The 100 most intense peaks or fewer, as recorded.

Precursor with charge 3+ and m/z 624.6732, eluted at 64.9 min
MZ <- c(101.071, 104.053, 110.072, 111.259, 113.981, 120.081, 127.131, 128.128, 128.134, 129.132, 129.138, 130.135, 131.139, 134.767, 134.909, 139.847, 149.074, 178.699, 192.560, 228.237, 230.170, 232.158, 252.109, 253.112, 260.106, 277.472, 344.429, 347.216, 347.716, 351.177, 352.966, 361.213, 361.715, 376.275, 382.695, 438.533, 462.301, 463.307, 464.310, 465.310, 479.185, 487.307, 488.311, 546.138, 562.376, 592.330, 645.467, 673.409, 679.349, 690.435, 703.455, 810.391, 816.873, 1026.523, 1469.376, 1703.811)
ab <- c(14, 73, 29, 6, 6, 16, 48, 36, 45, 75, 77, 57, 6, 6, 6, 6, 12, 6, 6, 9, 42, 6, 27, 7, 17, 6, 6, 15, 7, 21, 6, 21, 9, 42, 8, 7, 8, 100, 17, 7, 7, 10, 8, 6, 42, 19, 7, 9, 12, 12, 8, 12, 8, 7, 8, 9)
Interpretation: GGHVNLTMLGAMQVSK[TMT6plex]
How sure: 99%
Chemical formula: C77[13C]4H139N22[15N]O23S2
Theoretical neutral mass: 1870.9960 Da
Explained intensity: 76%
Protein: Succinyl-CoA:3-ketoacid-coenzyme A transferase (OXCT1, A0A5F9D0E7)
Protein's organism: Oryctolagus cuniculus
Order taken from the database: G1-H3, N5-T7, L9-M12
Fragment annotation: imm(Q) = 101.071, imm(M) = 104.053, imm(H) = 110.072, reporter ion = 127.131, reporter ion = 128.128, reporter ion = 128.134, reporter ion = 129.132, reporter ion = 129.138, reporter ion = 130.135, reporter ion = 131.139, tag ion = 230.170, y2++ = 232.158, b3 = 252.109, b3 isotope = 253.112, internal MQ = 260.106, b4 = 351.177, y1 = 376.275, y2 = 463.307, y2 isotope = 464.310, y2 2nd isotope = 465.310, y3 = 562.376, y4-NH3 = 673.409, b7 = 679.349, y4 = 690.435, b8 = 810.391

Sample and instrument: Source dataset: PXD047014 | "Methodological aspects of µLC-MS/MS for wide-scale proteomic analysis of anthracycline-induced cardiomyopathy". Sample from Oryctolagus cuniculus. The sample: strain: New Zealand White; material: left ventricular myocardium; tmt channels: daunorubicin-treated and saline control, 3 animals each. Digestion protease: trypsin. Spectra from Q Exactive, fragmentation method HCD.